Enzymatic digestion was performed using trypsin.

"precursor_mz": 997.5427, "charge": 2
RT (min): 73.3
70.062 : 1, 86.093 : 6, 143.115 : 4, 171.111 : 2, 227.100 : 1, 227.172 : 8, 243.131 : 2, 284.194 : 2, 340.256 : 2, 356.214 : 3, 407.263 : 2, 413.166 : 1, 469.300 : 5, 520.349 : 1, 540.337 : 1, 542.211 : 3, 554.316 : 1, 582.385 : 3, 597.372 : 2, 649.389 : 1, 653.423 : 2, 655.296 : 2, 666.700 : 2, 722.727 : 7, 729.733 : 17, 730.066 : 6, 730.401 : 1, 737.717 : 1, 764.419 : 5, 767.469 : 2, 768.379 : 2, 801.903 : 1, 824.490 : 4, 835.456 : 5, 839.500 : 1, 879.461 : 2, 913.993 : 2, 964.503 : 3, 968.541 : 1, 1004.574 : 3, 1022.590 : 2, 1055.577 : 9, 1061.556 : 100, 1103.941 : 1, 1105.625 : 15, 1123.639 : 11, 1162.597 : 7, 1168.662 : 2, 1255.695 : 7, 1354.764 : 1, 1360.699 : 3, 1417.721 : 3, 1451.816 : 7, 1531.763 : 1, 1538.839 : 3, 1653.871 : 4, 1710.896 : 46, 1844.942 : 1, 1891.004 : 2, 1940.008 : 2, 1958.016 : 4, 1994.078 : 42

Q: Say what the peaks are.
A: {"a_2": 143.115, "b_2": 171.111, "b_3": 284.194, "y_5": 597.372, "y_7": 839.500, "y_8": 968.541, "y_9": 1055.577, "y_10": 1168.662, "y_11": 1255.695, "y_12": 1354.764, "y_13": 1451.816, "y_14": 1538.839, "y_15": 1653.871, "y_16": 1710.896, "precursor": 1994.078}

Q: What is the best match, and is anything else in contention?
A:
  GLIGDSPVSISELESHILK - confident